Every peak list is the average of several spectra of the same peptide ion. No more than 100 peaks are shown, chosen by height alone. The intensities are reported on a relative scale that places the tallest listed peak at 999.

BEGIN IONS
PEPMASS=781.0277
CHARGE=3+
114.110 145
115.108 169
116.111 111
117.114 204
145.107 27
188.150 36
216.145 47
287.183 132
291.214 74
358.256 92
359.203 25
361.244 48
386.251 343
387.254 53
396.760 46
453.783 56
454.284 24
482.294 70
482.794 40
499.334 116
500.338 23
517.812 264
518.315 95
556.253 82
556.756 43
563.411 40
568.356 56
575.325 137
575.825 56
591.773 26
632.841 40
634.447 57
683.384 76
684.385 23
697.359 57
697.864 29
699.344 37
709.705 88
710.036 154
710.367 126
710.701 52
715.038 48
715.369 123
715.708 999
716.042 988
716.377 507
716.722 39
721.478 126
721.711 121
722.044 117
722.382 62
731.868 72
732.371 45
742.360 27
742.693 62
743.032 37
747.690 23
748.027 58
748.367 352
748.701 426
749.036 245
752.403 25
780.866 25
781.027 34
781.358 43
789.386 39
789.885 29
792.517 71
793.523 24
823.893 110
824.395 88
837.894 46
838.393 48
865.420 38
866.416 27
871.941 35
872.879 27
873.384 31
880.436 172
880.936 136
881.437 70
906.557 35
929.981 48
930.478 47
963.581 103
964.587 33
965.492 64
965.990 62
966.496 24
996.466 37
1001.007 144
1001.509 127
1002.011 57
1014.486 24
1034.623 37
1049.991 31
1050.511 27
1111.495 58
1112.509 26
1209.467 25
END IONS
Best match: [+144.1021]-AAVLS[+79.9663]DS[+79.9663]EDDAGNASAK[+144.1021]K[+144.1021] (0.99)
Chemical formula: C82[13C]9H155N24[15N]3O40P2
Monoisotopic mass: 2340.0613 Da
Share of listed intensity explained: 46%
Cleavages seen: 15 of 17
From protein: Protein IWS1 homolog (Iws1, Q8C1D8)
Location: 339-356
Order taken from the database: S5-S7
Assignments: 291.214 y1; 563.411 y2; 634.447 y3; 721.478 y4; 361.244 y4 2+; 792.517 y5; 396.760 y5 2+; 906.557 y6; 453.783 y6 2+; 963.581 y7; 482.294 y7 2+; 1034.623 y8; 517.812 y8 2+; 575.325 y9 2+; 632.841 y10 2+; 697.359 y11 2+; 216.145 b1; 287.183 b2; 386.251 b3; 499.334 b4; 731.868 y12-H3PO4 2+; 789.386 y13-H3PO4 2+; 872.879 y14-H3PO4 2+; 1014.486 y17-H3PO4 2+; 568.356 b5-H3PO4; 683.384 b6-H3PO4; 1209.467 b10-H3PO4; 188.150 a1; 358.256 a3; 748.367 parent-H3PO4 3+; 781.027 parent 3+; 145.107 cleaved tag; 114.110 reporter; 115.108 reporter; 116.111 reporter; 117.114 reporter; 387.254 b3 iso1; 454.284 y6 2+ iso1; 482.794 y7 2+ iso1; 500.338 b4 iso1; 518.315 y8 2+ iso1; 575.825 y9 2+ iso1; 684.385 b6-H3PO4 iso1; 697.864 y11 2+ iso1; 732.371 y12-H3PO4 2+ iso1; 748.701 parent-H3PO4 3+ iso1; 749.036 parent-H3PO4 3+ iso2; 781.358 parent 3+ iso1; 789.885 y13-H3PO4 2+ iso1; 793.523 y5 iso1; 873.384 y14-H3PO4 2+ iso1; 964.587 y7 iso1

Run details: Sample source (organism): Mus musculus. The peptide ions were fragmented by HCD.